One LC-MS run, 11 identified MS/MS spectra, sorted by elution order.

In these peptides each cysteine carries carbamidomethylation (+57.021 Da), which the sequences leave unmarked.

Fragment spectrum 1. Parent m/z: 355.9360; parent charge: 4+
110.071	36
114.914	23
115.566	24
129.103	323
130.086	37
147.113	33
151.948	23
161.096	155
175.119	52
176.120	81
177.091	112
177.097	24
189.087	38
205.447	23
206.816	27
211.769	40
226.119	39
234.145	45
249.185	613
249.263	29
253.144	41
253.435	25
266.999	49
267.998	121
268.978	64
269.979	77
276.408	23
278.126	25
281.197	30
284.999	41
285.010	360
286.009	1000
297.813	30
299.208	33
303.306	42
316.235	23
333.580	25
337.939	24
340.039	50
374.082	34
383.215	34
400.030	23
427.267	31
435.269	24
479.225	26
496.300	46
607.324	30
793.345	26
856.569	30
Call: KAVQQSGDKNMSK
Confidence: strong
Other contenders: none close
Chemical formula: C57H101N19O21S | Matched intensity: 14% | Bonds covered: 6 of 12 | Neutral mass: 1419.715 Da | Residues the ladder does not order: K1-V3, Q5-D8, N10-M11
Identified fragments: 147.113 y1 | 234.145 y2 | 479.225 y4 | 607.324 y5 | 299.208 b3 | 427.267 b4 | 129.103 y1-H2O | 130.086 y1-NH3 | 281.197 b3-H2O

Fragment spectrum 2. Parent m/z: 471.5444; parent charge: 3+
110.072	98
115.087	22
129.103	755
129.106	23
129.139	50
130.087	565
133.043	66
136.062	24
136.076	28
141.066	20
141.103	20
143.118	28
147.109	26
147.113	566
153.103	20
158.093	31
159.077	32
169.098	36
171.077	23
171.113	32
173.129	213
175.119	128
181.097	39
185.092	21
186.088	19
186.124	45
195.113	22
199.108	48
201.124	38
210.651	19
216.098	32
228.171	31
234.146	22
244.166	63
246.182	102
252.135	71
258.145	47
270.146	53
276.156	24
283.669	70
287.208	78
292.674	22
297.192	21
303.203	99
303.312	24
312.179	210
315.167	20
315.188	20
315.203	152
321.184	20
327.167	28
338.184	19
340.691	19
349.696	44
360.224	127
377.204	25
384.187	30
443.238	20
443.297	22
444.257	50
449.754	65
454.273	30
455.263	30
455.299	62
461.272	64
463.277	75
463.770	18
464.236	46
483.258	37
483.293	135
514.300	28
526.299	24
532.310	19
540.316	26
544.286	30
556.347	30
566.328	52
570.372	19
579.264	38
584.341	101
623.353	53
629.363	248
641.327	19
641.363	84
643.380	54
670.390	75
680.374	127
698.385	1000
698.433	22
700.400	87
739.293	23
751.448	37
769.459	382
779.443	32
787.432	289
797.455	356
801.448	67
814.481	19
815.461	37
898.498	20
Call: SLKGQCCDSTEK
Confidence: very strong
Other contenders: none close
Chemical formula: C54H93N17O23S2 | Matched intensity: 28% | Bonds covered: 8 of 11 | Neutral mass: 1411.611 Da | Residues the ladder does not order: S1-L2, K3-Q5
Identified fragments: 147.113 y1 | 276.156 y2 | 377.204 y3 | 464.236 y4 | 579.264 y5 | 739.293 y6 | 201.124 b2 | 514.300 b5 | 129.103 y1-H2O | 130.087 y1-NH3 | 258.145 y2-H2O | 173.129 a2 | 133.043 immonium C(cam)

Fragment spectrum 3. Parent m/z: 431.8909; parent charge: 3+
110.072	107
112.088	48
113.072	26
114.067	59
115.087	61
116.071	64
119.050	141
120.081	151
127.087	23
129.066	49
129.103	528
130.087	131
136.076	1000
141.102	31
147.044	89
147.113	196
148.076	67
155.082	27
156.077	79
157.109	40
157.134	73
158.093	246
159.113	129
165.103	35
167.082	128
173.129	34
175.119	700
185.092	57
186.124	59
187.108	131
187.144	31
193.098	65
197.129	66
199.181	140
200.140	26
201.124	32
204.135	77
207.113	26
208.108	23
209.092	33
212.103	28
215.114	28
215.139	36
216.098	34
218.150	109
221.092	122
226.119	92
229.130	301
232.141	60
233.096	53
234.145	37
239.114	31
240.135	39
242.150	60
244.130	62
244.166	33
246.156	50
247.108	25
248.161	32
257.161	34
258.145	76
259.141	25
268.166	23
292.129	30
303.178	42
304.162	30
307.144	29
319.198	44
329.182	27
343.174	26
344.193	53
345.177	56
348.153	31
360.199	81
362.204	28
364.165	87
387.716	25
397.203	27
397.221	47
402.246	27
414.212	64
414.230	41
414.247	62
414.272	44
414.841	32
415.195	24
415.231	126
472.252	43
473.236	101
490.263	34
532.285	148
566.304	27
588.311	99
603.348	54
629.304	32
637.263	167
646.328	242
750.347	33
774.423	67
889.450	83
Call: YGALDKNTAQGR
Confidence: very strong
Other contenders: none close
Chemical formula: C54H88N18O19 | Matched intensity: 39% | Bonds covered: 9 of 11 | Neutral mass: 1292.651 Da | Residues the ladder does not order: Y1-G2, T8-A9
Identified fragments: 175.119 y1 | 232.141 y2 | 360.199 y3 | 532.285 y5 | 646.328 y6 | 774.423 y7 | 387.716 y7^2 | 889.450 y8 | 221.092 b2 | 292.129 b3 | 157.109 y1-H2O | 158.093 y1-NH3 | 215.114 y2-NH3 | 343.174 y3-NH3 | 414.212 y4-NH3 | 629.304 y6-NH3 | 193.098 a2 | 242.150 internal-GAL | 344.193 internal-KNT | 415.195 internal-NTAQ | 415.231 internal-KNTA | 112.088 immonium R-NH3 | 136.076 immonium Y

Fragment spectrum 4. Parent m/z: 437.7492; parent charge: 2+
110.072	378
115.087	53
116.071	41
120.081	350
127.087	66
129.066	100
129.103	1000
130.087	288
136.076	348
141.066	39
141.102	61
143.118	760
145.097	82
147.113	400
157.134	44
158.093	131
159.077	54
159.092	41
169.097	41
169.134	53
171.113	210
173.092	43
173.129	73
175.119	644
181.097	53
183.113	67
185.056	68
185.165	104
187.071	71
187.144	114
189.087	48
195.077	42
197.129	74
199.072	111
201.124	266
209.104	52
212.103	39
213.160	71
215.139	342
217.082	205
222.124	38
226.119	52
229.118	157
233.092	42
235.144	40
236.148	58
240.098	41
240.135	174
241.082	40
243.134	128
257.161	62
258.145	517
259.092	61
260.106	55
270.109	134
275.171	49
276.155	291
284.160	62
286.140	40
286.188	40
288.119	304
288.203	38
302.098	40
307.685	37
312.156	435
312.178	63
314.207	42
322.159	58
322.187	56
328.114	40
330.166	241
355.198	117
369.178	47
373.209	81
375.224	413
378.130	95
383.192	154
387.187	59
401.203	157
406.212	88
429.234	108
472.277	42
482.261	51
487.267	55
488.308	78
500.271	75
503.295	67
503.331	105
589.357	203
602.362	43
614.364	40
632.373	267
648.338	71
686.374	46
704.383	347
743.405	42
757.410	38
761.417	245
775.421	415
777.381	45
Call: VADTIVEK
Confidence: very strong
Other contenders: none close
Chemical formula: C38H67N9O14 | Matched intensity: 48% | Bonds covered: 7 of 7 | Neutral mass: 873.484 Da | Residues the ladder does not order: none
Identified fragments: 147.113 y1 | 276.155 y2 | 375.224 y3 | 488.308 y4 | 589.357 y5 | 704.383 y6 | 775.421 y7 | 171.113 b2 | 286.140 b3 | 387.187 b4 | 500.271 b5 | 129.103 y1-H2O | 130.087 y1-NH3 | 686.374 y6-H2O | 757.410 y7-H2O | 369.178 b4-H2O | 482.261 b5-H2O | 143.118 a2 | 258.145 a3 | 472.277 a5 | 429.234 prec-NH3^2 | 270.109 internal-ADT-H2O | 288.119 internal-ADT | 312.156 internal-DTI-H2O | 314.207 internal-TIV | 330.166 internal-DTI | 401.203 internal-ADTI

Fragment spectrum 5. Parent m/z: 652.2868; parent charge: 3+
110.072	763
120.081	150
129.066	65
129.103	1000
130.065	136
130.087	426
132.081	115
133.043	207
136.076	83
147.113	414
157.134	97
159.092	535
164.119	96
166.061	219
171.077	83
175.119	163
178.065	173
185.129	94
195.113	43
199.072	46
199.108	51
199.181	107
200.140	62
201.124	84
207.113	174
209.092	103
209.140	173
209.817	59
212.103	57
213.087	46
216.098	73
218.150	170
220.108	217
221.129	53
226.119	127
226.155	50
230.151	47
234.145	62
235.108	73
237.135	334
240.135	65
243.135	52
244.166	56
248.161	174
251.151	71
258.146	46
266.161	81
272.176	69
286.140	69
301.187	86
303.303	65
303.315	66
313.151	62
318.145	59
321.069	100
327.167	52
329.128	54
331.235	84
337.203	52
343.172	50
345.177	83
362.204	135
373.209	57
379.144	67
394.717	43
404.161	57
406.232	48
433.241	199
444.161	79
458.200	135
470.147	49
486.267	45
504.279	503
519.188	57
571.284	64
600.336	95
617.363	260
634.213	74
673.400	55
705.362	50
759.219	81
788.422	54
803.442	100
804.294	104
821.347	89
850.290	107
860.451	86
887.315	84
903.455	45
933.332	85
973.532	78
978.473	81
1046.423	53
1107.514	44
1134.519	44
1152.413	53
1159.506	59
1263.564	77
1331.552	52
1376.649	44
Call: KCDDDSETSNWIAANTK
Confidence: very strong
Other contenders: none close
Chemical formula: C79H123N23O33S | Matched intensity: 39% | Bonds covered: 11 of 16 | Neutral mass: 1953.839 Da | Residues the ladder does not order: K1-D3, S6-E7, T8-N10
Identified fragments: 147.113 y1 | 248.161 y2 | 362.204 y3 | 433.241 y4 | 504.279 y5 | 617.363 y6 | 803.442 y7 | 404.161 b3 | 519.188 b4 | 634.213 b5 | 850.290 b7 | 1152.413 b10 | 129.103 y1-H2O | 130.087 y1-NH3 | 230.151 y2-H2O | 345.177 y3-NH3 | 486.267 y5-H2O | 600.336 y6-NH3 | 933.332 b8-H2O | 133.043 immonium C(cam) | 159.092 immonium W

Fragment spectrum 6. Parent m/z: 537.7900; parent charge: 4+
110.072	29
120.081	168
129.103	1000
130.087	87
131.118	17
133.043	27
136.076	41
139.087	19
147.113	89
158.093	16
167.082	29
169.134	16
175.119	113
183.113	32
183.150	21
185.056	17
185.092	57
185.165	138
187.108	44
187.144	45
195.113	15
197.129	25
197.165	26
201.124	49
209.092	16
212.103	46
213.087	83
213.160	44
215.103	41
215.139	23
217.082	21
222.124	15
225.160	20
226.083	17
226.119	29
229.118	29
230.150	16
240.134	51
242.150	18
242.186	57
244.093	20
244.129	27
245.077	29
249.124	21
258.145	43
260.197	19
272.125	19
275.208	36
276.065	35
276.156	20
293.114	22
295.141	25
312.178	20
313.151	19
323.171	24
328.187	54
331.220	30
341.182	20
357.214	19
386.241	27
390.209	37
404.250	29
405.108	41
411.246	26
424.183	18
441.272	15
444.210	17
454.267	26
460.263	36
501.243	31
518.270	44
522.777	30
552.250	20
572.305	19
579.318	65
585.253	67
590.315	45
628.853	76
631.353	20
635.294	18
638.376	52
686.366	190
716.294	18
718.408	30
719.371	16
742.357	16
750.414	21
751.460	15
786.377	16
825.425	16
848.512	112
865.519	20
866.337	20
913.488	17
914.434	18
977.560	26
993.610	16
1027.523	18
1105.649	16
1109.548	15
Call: LVLDENEETKEPLVQVHR
Confidence: strong
Other contenders: none close
Chemical formula: C93H154N26O32 | Matched intensity: 14% | Bonds covered: 10 of 17 | Neutral mass: 2147.131 Da | Residues the ladder does not order: L1-V2, L3-D4, E5-T9, V14-Q15
Identified fragments: 175.119 y1 | 312.178 y2 | 411.246 y3 | 638.376 y5 | 751.460 y6 | 848.512 y7 | 977.560 y8 | 1105.649 y9 | 213.160 b2 | 441.272 b4 | 158.093 y1-NH3 | 185.165 a2 | 110.072 immonium H

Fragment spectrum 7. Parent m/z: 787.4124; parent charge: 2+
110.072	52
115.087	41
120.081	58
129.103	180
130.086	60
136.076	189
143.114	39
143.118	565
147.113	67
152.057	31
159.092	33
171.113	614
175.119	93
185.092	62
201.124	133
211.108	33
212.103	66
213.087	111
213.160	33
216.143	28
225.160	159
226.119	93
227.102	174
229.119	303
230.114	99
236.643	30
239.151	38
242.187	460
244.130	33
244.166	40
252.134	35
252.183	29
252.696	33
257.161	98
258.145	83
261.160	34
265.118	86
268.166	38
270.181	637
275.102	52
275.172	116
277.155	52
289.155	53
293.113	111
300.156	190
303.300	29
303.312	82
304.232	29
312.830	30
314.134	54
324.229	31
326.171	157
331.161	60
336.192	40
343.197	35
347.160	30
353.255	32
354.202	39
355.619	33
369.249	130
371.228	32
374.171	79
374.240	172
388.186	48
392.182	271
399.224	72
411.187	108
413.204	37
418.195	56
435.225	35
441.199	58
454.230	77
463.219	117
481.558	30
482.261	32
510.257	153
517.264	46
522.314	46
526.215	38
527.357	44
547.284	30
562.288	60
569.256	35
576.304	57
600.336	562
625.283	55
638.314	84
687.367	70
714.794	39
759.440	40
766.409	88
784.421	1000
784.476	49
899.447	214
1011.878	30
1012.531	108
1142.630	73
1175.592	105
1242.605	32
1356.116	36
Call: VAVEYLDPSPEVQK
Confidence: very strong
Other contenders: none close
Chemical formula: C71H112N16O24 | Matched intensity: 75% | Bonds covered: 11 of 13 | Neutral mass: 1572.810 Da | Residues the ladder does not order: V1-A2, P10-E11
Identified fragments: 147.113 y1 | 275.172 y2 | 374.240 y3 | 600.336 y5 | 687.367 y6 | 784.421 y7 | 899.447 y8 | 1012.531 y9 | 1175.592 y10 | 171.113 b2 | 270.181 b3 | 399.224 b4 | 562.288 b5 | 129.103 y1-H2O | 130.086 y1-NH3 | 257.161 y2-H2O | 258.145 y2-NH3 | 766.409 y7-H2O | 143.118 a2 | 242.187 a3 | 371.228 a4 | 185.092 internal-PS | 201.124 internal-VE-CO | 211.108 internal-VE-H2O | 213.087 internal-DP | 227.102 internal-PE | 229.119 internal-VE | 265.118 internal-EY-CO | 275.102 internal-EY-H2O | 277.155 internal-YL | 293.113 internal-EY | 300.156 internal-AVE | 314.134 internal-SPE | 326.171 internal-LDP | 374.171 internal-VEY-H2O | 392.182 internal-VEY | 411.187 internal-PSPE | 413.204 internal-LDPS | 454.230 internal-PEVQ | 463.219 internal-AVEY | 510.257 internal-PSPEV | 638.314 internal-PSPEVQ | 136.076 immonium Y

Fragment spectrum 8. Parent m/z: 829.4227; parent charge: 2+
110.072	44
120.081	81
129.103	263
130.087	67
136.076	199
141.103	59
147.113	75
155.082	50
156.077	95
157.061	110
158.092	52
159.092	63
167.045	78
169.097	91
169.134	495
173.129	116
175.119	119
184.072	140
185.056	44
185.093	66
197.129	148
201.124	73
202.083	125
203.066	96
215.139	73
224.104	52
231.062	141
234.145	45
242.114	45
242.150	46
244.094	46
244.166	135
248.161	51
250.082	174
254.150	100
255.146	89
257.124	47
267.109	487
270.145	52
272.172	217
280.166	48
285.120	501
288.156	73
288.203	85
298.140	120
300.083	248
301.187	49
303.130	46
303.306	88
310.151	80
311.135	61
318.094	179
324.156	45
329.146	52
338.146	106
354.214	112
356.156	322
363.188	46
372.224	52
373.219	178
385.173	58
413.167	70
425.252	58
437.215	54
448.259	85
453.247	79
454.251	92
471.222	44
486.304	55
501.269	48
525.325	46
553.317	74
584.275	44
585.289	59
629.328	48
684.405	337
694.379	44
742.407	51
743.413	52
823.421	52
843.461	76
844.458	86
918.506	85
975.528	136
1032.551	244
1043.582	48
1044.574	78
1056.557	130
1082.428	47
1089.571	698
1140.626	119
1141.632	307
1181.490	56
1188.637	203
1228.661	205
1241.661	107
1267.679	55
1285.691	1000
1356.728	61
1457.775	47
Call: DDSISPSLTLQEAGPK
Confidence: strong
Other contenders: none close
Chemical formula: C70H116N18O28 | Matched intensity: 15% | Bonds covered: 12 of 15 | Neutral mass: 1656.831 Da | Residues the ladder does not order: I4-S5, S7-L8
Identified fragments: 147.113 y1 | 244.166 y2 | 301.187 y3 | 372.224 y4 | 501.269 y5 | 629.328 y6 | 742.407 y7 | 843.461 y8 | 1043.582 y10 | 1140.626 y11 | 231.062 b2 | 318.094 b3 | 129.103 y1-H2O | 130.087 y1-NH3 | 354.214 y4-H2O | 300.083 b3-H2O | 413.167 b4-H2O | 203.066 a2

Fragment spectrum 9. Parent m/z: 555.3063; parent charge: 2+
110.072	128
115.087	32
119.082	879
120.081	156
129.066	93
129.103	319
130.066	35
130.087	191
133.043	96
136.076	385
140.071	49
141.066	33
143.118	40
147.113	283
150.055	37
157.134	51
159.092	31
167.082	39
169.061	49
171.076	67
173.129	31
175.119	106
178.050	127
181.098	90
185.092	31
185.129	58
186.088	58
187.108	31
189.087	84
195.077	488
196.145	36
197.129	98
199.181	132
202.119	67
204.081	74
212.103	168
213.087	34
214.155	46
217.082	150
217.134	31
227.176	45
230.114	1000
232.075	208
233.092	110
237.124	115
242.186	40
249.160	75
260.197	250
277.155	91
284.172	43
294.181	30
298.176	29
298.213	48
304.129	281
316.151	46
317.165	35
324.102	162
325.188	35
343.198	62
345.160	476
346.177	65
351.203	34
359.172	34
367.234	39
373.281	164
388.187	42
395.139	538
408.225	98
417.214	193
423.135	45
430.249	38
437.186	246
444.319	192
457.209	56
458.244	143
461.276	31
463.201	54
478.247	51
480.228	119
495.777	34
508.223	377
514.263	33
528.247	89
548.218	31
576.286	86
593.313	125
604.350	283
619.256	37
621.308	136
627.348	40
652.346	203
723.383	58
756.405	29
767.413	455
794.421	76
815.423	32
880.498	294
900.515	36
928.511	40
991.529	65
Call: TQIYCALLK
Confidence: very strong
Other contenders: none close
Chemical formula: C50H84N12O14S | Matched intensity: 48% | Bonds covered: 7 of 8 | Neutral mass: 1108.598 Da | Residues the ladder does not order: T1-Q2
Identified fragments: 147.113 y1 | 260.197 y2 | 373.281 y3 | 444.319 y4 | 604.350 y5 | 767.413 y6 | 880.498 y7 | 230.114 b2 | 343.198 b3 | 129.103 y1-H2O | 130.087 y1-NH3 | 242.186 y2-H2O | 991.529 y8-NH3 | 212.103 b2-H2O | 213.087 b2-NH3 | 325.188 b3-H2O | 202.119 a2 | 298.213 internal-ALL | 345.160 internal-CAL | 395.139 internal-YCA | 437.186 internal-IYC | 458.244 internal-CALL | 508.223 internal-IYCA | 133.043 immonium C(cam) | 136.076 immonium Y
Probably mixed in: TDVAAPFGGFK (2+), giving 217.082 b2 | 294.181 y2 | 316.151 b3 | 351.203 y3 | 408.225 y4 | 652.346 y6 | 723.383 y7 | 794.421 y8

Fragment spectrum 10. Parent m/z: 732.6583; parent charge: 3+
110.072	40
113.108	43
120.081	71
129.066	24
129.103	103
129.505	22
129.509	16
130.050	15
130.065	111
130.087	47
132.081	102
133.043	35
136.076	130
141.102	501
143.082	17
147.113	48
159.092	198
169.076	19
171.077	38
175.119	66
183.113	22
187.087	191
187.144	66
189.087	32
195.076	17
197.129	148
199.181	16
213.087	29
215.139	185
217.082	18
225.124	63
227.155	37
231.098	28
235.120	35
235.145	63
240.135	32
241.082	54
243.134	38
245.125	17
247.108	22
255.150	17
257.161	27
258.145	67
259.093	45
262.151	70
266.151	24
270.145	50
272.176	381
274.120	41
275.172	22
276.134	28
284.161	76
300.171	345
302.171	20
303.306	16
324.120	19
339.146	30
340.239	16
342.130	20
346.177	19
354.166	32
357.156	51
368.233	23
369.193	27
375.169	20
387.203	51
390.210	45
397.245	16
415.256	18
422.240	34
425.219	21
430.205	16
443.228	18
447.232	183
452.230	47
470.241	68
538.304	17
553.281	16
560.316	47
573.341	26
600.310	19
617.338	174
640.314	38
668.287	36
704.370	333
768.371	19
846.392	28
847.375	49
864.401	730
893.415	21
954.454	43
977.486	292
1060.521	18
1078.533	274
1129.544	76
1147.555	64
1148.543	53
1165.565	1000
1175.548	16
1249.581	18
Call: ELEETSEETGHWQSMFQK
Confidence: strong
Other contenders: none close
Chemical formula: C94H138N24O35S | Matched intensity: 14% | Bonds covered: 10 of 17 | Neutral mass: 2194.953 Da | Residues the ladder does not order: E1-L2, E3-E8, G10-H11
Identified fragments: 147.113 y1 | 275.172 y2 | 422.240 y3 | 553.281 y4 | 640.314 y5 | 768.371 y6 | 954.454 y7 | 1148.543 y9 | 1249.581 y10 | 243.134 b2 | 129.103 y1-H2O | 130.087 y1-NH3 | 257.161 y2-H2O | 258.145 y2-NH3 | 225.124 b2-H2O | 354.166 b3-H2O | 215.139 a2 | 110.072 immonium H | 120.081 immonium F | 159.092 immonium W
Probably mixed in: LWSTLCSGLGQSR (2+), giving 175.119 y1 | 262.151 y2 | 300.171 b2 | 387.203 b3 | 390.210 y3 | 447.232 y4 | 560.316 y5 | 617.338 y6 | 704.370 y7 | 864.401 y8 | 977.486 y9 | 1078.533 y10 | 1165.565 y11

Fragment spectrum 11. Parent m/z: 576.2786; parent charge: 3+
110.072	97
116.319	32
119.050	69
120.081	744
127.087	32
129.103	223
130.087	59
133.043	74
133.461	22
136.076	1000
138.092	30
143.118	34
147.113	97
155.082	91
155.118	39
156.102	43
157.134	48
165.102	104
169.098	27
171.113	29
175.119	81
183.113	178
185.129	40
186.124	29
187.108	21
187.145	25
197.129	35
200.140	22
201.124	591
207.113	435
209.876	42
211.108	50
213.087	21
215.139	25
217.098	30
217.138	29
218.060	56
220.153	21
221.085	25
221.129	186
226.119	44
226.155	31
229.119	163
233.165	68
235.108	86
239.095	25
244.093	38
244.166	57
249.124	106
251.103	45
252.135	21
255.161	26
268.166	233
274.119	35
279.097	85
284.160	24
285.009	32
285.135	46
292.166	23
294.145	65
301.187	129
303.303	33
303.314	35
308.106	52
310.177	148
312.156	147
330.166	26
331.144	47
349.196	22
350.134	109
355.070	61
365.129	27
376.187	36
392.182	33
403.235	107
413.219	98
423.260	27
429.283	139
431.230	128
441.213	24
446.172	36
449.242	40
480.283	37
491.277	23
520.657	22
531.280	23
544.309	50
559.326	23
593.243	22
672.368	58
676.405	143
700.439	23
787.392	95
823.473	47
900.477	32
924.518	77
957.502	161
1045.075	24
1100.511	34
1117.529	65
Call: AYDLFCGLDQDKGPK
Confidence: very strong
Other contenders: none close
Chemical formula: C76H115N19O25S | Matched intensity: 46% | Bonds covered: 12 of 14 | Neutral mass: 1725.814 Da | Residues the ladder does not order: A1-Y2, L4-F5
Identified fragments: 147.113 y1 | 244.166 y2 | 301.187 y3 | 429.283 y4 | 544.309 y5 | 672.368 y6 | 787.392 y7 | 900.477 y8 | 957.502 y9 | 1117.529 y10 | 235.108 b2 | 350.134 b3 | 129.103 y1-H2O | 130.087 y1-NH3 | 226.155 y2-H2O | 284.160 y3-NH3 | 1100.511 y10-NH3 | 217.098 b2-H2O | 207.113 a2 | 331.144 internal-CGL | 365.129 internal-FCG | 376.187 internal-DLF | 392.182 internal-YDL | 446.172 internal-CGLD | 120.081 immonium F | 133.043 immonium C(cam) | 136.076 immonium Y
Probably mixed in: EVTFVPGLYK (2+), giving 229.119 b2 | 310.177 y2 | 330.166 b3 | 423.260 y3 | 480.283 y4 | 676.405 y6 | 823.473 y7 | 924.518 y8

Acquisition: The sample under study is from Mus musculus. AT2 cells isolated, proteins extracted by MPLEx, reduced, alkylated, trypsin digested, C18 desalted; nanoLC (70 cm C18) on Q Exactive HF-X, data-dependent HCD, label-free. Conditions of this sample: strain: C57BL/6J; material: isolated lung alveolar type 2 cells; genotype: wild type (WT/CreERT). The protease used was trypsin. The peptide ions were fragmented by HCD.